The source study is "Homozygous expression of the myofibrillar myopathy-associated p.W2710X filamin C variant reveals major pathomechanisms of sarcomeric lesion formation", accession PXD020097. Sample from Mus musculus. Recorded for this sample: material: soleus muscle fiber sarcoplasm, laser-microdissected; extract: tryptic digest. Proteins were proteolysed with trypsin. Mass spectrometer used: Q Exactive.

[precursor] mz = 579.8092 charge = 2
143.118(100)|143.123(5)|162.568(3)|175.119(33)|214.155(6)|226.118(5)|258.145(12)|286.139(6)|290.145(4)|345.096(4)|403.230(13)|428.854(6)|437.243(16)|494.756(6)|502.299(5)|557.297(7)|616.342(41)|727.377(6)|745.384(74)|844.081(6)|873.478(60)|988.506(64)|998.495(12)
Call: IGDKPSSIADR, probability 98%
Chemical formula: C48H83N15O18; Calculated monoisotopic mass: 1157.6041 Da; Error: -0.2 ppm; Share of listed intensity explained: 77%; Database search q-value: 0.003; Species: Mus musculus; Neutral mass: 1157.604 Da; Order not shown by the fragments: I1-G2, P5-A9
Annotated peaks: 143.118 (a2); 175.119 (y1); 258.145 (a3); 286.139 (b3); 290.145 (y2); 437.243 (y8^2); 494.756 (y9^2); 727.377 (y7-H2O); 745.384 (y7); 873.478 (y8); 988.506 (y9)